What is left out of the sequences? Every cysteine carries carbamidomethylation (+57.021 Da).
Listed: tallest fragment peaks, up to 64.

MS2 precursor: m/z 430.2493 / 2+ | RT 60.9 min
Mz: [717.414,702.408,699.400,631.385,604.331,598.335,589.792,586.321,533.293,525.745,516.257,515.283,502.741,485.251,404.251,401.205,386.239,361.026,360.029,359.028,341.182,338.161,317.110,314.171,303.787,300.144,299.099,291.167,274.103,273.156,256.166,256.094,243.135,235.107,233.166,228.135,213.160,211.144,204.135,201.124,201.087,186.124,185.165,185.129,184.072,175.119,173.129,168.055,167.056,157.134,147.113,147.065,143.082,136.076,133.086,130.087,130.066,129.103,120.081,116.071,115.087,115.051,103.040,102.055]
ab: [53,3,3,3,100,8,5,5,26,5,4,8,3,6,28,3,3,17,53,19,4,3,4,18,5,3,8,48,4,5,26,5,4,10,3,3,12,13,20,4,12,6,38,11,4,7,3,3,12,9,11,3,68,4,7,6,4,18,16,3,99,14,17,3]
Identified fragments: y1 147.113; y2 204.135; y3 291.167; y4 404.251; y5 533.293; y6 604.331; y7 717.414; b1 143.082; b2 256.166; y1-H2O 129.103; y1-NH3 130.087; y2-H2O 186.124; y3-H2O 273.156; y4-H2O 386.239; y5-H2O 515.283; y6-H2O 586.321; y7-H2O 699.400; a1 115.087; internal-IA-CO 157.134; internal-LS-CO 173.129; internal-IA 185.129; internal-AE 201.087; internal-LS 201.124; internal-EL 243.135; internal-IAE 314.171; internal-AELS 401.205; imm E 102.055
Rank 1: (carb)-VIAELSGK [probable]
Mods: carbamylation on the N-terminus; Molecular formula: C37H66N10O13; Monoisotopic mass: 858.4811 Da; Precursor error: +3.4 ppm; Bond coverage: 7 of 7; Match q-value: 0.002; From protein: Large ribosomal subunit protein P2 (LOC116290375, A0A6P8HDX6); Protein positions: 42-49; Stretches of unproven order: none

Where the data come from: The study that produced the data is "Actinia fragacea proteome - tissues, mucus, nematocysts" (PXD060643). Sample from Actinia fragacea. Sample details: extract: SDT buffer protein extract, trypsin digest. The peptides result from digestion with trypsin. Instrument: Q Exactive HF; fragmentation: HCD.